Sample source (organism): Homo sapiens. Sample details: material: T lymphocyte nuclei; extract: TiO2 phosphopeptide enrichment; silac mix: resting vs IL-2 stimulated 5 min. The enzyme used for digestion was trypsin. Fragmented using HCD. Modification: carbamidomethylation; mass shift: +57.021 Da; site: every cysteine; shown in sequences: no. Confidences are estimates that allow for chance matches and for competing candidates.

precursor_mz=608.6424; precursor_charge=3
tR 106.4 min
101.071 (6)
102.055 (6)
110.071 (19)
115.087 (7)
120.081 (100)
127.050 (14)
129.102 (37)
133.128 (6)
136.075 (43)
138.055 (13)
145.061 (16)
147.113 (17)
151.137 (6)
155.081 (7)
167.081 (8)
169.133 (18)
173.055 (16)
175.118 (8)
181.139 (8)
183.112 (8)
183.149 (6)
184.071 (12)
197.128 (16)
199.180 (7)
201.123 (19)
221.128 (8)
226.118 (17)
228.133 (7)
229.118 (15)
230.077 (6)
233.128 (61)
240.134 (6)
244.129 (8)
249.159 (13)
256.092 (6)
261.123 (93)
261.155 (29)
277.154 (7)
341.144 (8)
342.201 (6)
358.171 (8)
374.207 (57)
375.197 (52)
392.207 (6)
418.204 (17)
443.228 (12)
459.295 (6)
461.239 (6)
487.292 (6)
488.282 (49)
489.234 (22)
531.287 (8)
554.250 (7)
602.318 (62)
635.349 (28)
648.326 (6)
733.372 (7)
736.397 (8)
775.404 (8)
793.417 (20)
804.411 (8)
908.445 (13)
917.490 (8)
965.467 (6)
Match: PYIIDLGSGN[Deamidated]GTFLNNK
Confidence in the match: 99%
Other candidates: -
Elemental formula: C82H126N20O27 | Precursor mass error: -2.6 ppm | Intensity explained: 73% | Bond coverage: 13 of 16 | Source protein: Smad nuclear-interacting protein 1 (SNIP1, Q8TAD8) | Residues: 326-342
Fragment matches:
* 120.081 = Imm-F
* 261.123 = b2
* 602.318 = b5
* 233.128 = a2
* 374.207 = b3
* 375.197 = y3
* 488.282 = y4
* 136.075 = Imm-Y
* 129.102 = y1-H2O
* 261.155 = y2
* 635.349 = y5
* 793.417 = y7
* 201.123 = int ID-CO
* 147.113 = y1
* 173.055 = int GN[Deamidated]
* 145.061 = int GS
* 229.118 = int ID
* 127.050 = int GS-H2O
* 249.159 = int YI-CO
* 908.445 = y8
* 736.397 = y6
* 775.404 = y7-H2O
* 244.129 = y2-NH3
* 358.171 = y3-NH3
* 277.154 = int YI
* 228.133 = int LN
* 342.201 = int IID
* 487.292 = b4
* 230.077 = int GN[Deamidated]G
* 459.295 = a4
* 965.467 = y9